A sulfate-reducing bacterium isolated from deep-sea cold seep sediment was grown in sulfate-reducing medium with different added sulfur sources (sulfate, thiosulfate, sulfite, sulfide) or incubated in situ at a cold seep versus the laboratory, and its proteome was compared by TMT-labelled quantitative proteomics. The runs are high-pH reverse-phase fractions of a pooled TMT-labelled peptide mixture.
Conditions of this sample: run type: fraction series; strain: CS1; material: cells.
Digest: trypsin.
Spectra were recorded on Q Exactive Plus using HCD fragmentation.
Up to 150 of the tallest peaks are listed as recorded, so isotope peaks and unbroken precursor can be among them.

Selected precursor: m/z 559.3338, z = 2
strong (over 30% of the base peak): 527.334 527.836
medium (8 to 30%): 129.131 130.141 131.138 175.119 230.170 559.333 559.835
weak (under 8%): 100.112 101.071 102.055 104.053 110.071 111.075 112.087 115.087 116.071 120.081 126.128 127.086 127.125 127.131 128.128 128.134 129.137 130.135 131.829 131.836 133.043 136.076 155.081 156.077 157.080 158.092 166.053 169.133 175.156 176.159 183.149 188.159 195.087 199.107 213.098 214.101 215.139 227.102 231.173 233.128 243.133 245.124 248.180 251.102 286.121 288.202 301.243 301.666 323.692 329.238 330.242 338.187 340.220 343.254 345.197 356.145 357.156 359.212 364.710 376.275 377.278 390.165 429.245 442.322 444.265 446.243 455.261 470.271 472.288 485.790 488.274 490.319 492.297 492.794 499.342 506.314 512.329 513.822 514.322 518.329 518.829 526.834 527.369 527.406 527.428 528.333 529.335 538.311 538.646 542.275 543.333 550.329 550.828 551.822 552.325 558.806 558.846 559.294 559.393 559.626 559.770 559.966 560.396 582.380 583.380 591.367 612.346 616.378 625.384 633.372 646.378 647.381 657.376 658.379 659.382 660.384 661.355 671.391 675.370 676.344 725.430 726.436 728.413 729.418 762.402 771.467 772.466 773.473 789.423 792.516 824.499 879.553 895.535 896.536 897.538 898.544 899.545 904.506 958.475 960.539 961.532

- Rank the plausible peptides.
  (tmt)-VLGM(ox)PLSR
Reliability: 99%
Next best: none in contention

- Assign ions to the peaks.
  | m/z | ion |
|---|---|
| 104.053 | immonium M |
| 112.087 | immonium R-NH3 |
| 126.128 | tag reporter |
| 127.125 | tag reporter |
| 127.131 | tag reporter |
| 128.128 | tag reporter |
| 128.134 | tag reporter |
| 129.131 | tag reporter |
| 129.137 | tag reporter |
| 130.135 | tag reporter |
| 130.141 | tag reporter |
| 131.138 | tag reporter |
| 158.092 | y1-NH3+ |
| 175.119 | y1+ |
| 230.170 | whole tag |
| 231.173 | whole tag isotope |
| 245.124 | y2-NH3+ |
| 301.243 | a1+ |
| 329.238 | b1+ |
| 330.242 | b1+ isotope |
| 442.322 | b2+ |
| 455.261 | y4-NH3+ |
| 472.288 | y4+ |
| 499.342 | b3+ |
| 527.334 | p-CH4SO++ |
| 550.329 | p-H2O++ |
| 550.828 | p-H2O++ isotope |
| 559.333 | p++ |
| 582.380 | b4-CH4SO+ |
| 583.380 | b4-CH4SO+ isotope |
| 612.346 | y6-CH4SO+ |
| 646.378 | b4+ |
| 647.381 | b4+ isotope |
| 676.344 | y6+ |
| 725.430 | y7-CH4SO+ |
| 726.436 | y7-CH4SO+ isotope |
| 789.423 | y7+ |
| 792.516 | b6-CH4SO+ |
| 879.553 | b7-CH4SO+ |

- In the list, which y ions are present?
  y1, y4, y6 and y7.

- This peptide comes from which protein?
  Xanthine dehydrogenase family protein molybdopterin-binding subunit (DQK91_14275, A0A6P1ZHZ8), residues 246 to 253 (other genes whose proteins hold it: 1).

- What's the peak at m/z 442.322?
  Ion: b2+. m/z: 442.322. Corresponds to the first 2 residues (VL), charge 1+.

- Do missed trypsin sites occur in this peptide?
  None were missed.